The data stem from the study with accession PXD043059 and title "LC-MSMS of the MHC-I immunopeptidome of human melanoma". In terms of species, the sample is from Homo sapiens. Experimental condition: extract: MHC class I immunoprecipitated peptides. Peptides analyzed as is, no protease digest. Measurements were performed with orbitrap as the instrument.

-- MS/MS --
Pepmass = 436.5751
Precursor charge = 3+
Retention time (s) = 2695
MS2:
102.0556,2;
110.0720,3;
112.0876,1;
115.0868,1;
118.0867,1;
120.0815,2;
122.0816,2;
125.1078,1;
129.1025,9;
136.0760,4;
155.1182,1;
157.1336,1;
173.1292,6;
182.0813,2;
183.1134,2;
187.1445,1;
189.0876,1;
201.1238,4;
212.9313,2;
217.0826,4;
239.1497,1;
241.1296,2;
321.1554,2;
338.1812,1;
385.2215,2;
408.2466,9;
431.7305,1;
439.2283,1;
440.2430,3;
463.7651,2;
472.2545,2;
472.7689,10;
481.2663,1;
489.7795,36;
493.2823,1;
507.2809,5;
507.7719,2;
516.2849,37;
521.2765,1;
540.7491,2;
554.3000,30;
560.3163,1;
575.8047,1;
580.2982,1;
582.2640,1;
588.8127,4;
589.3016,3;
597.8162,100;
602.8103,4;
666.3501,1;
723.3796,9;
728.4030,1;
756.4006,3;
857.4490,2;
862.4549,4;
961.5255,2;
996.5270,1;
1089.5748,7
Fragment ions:
182.0813 y1
338.1812 y2
439.2283 y3
723.3796 y7
440.2430 y8^2
489.7795 y9^2
554.3000 y10^2
597.8162 y11^2
201.1238 b2
756.4006 b8
321.1554 y2-NH3
862.4549 y8-NH3
431.7305 y8-NH3^2
961.5255 y9-NH3
481.2663 y9-NH3^2
1089.5748 y10-H2O
588.8127 y11-H2O^2
589.3016 y11-NH3^2
183.1134 b2-H2O
173.1292 a2
728.4030 a8
189.0876 int. SE-CO
217.0826 int. SE
385.2215 int. EVR
472.2545 int. SEVR
102.0556 immonium E
112.0876 immonium R-NH3
136.0760 immonium Y
Likeliest peptide: LSEVRGGGLTRY
Match confidence: secure, 99%
Mods: none | Molecular formula: C56H94N18O18 | Intensity explained: 68% | Backbone bonds with an ion: 9 of 11 | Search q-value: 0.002 | From protein: SKA complex subunit 1 (SKA1, Q96BD8) | Position in protein: 241-252 | Neutral mass: 1306.703 Da | Order not fixed by the main ion series: none